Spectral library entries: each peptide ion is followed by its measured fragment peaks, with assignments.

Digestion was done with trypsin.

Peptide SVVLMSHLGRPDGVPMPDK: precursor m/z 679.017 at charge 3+
110.065 | 0.07
112.075 | 0.05
129.095 | 0.07
159.109 | 0.42
187.104 | 0.22
213.080 | 0.07
213.156 | 0.07
217.117 | 0.05
225.093 | 0.11
241.146 | 0.11
244.118 | 0.07
262.130 | 0.09
286.174 | 0.38 <b3>
338.146 | 0.11
341.183 | 0.09 <y3-H2O>
356.125 | 0.15
359.188 | 0.73 <y3>
441.191 | 0.14
472.221 | 0.07 <y4-H2O>
539.290 | 0.07
540.800 | 0.07 <b10 2+>
568.290 | 0.09
582.287 | 0.09
583.969 | 0.09
584.787 | 0.16 <y11 2+>
587.290 | 0.27 <y5>
616.997 | 0.16
709.857 | 0.16 <y13 2+>
724.886 | 0.22 <b14 2+>
736.360 | 0.13
743.379 | 0.16 <y7>
763.400 | 0.09
810.400 | 0.07 <y15-NH3 2+>
818.904 | 0.44 <y15 2+>
819.419 | 0.16
894.455 | 0.07
919.472 | 0.13
924.983 | 0.44 <y17 2+>
925.962 | 0.07
955.451 | 0.11 <y9>
1007.527 | 0.09
1022.501 | 0.07
1032.539 | 0.07
1050.475 | 0.05
1050.506 | 0.07
1050.590 | 0.05
1060.507 | 0.05
1119.547 | 0.09
1135.600 | 0.11
1147.562 | 0.11
1163.572 | 0.11
1168.559 | 0.14 <y11>
1250.642 | 0.18
1262.653 | 0.15
1278.570 | 0.16
1278.677 | 0.05
1281.686 | 0.07 <y12>
1292.643 | 0.05
1363.704 | 0.09
1391.725 | 0.11
1448.762 | 0.05 <b14>
1462.791 | 0.07
1490.764 | 0.11
1505.765 | 0.48 <y14>
1505.815 | 0.05
1509.841 | 0.02
1676.879 | 0.09 <b16>
1749.876 | 0.38 <y16>
2035.050 | 1.00 <parent>
Certainty: near certain